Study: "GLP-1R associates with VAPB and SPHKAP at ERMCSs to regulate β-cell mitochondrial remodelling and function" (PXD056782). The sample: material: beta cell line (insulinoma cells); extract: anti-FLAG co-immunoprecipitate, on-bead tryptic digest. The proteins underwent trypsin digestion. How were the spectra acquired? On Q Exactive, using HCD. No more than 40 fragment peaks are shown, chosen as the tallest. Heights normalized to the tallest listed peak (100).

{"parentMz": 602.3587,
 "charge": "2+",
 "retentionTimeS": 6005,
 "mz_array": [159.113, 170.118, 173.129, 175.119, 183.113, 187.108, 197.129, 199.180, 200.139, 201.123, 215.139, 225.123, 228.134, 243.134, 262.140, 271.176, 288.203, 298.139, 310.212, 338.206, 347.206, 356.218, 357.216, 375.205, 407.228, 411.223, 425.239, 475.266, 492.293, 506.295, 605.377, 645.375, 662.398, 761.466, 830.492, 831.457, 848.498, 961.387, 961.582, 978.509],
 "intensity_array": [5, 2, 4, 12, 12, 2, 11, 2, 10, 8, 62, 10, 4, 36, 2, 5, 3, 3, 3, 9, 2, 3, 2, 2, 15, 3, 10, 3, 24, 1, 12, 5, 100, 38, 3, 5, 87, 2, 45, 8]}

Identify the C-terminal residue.
Arginine, symbol R.

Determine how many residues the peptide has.
Its length is 11 residues.

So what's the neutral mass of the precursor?
With 1.00728 as the proton mass, (m/z − 1.00728) × 2 = 1202.703 Da.

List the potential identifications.
ELLSVGLGFLR (99%)

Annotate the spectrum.
m/z 159.113: SV-28 internal
m/z 173.129: LS-28 internal
m/z 175.119: y1
m/z 183.113: LS-18 internal
m/z 187.108: SV internal
m/z 201.123: LS internal
m/z 215.139: a2
m/z 225.123: b2-18
m/z 228.134: GLG internal
m/z 243.134: b2
m/z 271.176: y2-17
m/z 288.203: y2
m/z 338.206: b3-18
m/z 356.218: b3
m/z 375.205: GLGF internal
m/z 425.239: b4-18
m/z 475.266: y4-17
m/z 492.293: y4
m/z 605.377: y5
m/z 645.375: y6-17
m/z 662.398: y6
m/z 761.466: y7
m/z 830.492: y8-18
m/z 848.498: y8
m/z 961.582: y9

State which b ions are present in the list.
b2 and b3.

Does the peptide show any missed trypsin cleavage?
There are none.

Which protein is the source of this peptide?
Protein LYRIC (Mtdh, Q9Z1W6), residues 23 to 33.